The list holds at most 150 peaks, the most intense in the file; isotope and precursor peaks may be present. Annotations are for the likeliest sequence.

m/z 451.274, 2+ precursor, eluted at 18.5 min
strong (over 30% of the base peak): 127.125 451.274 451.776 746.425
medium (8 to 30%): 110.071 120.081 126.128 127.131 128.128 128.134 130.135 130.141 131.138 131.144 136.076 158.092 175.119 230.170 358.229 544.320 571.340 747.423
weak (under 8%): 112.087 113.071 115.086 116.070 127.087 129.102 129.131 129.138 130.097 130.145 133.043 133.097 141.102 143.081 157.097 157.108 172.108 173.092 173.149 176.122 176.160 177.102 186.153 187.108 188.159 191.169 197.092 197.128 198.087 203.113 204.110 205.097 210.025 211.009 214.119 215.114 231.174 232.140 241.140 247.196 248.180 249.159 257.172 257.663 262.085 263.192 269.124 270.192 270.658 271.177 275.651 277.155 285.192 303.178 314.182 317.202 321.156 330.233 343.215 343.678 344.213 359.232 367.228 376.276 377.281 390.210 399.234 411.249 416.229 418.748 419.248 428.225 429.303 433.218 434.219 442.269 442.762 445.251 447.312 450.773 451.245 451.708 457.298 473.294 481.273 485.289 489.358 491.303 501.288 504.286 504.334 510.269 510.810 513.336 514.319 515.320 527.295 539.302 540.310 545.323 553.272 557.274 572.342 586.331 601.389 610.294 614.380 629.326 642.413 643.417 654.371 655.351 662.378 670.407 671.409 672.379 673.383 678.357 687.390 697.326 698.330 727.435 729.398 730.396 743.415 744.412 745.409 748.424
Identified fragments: y1 175.119; y2 232.140; y5 445.251; y6 544.320; b1 358.229; b2 457.298; b3 514.319; b4 571.340; b5 670.407; b6 727.435; y1-H2O 157.108; y1-NH3 158.092; y2-NH3 215.114; y3-NH3 314.182; y5-NH3 428.225; y6-NH3 527.295; a1 330.233; a2 429.303; a5 642.413; parent-H2O²⁺ 442.269; parent-NH3²⁺ 442.762; parent²⁺ 451.274; int. VGG 214.119; immonium R-NH3 112.087; tag ion 230.170; reporter 126.128; reporter 127.125; reporter 127.131; reporter 128.128; reporter 128.134; reporter 129.131; reporter 129.138; reporter 130.135; reporter 130.141; reporter 130.145; reporter 131.138; reporter 131.144; y1 M+1 176.122; tag ion M+1 231.174; b1 M+1 359.232; parent²⁺ M+1 451.776; b3 M+1 515.320; y6 M+1 545.323; b4 M+1 572.342; a5 M+1 643.417; b5 M+1 671.409
Suggested sequence: (+229.16)-QVGGVGR
Conf.: firm
PTMs: a TMT 6/10/11-plex tag on the N-terminus; Formula: C35[13C]4H69N12[15N]O11; Monoisotopic mass: 900.5344 Da; Intensity explained: 66%; Cleavages seen: 6 of 6; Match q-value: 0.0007; Stretches of unproven order: none

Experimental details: Sampled organism(s): Mus musculus. Conditions of this sample: strain: C57BL/6N; sex: male and female mixed in TMT set. Protein digestion was performed with trypsin. Precursors were fragmented using HCD; instrument: Orbitrap Exploris 240.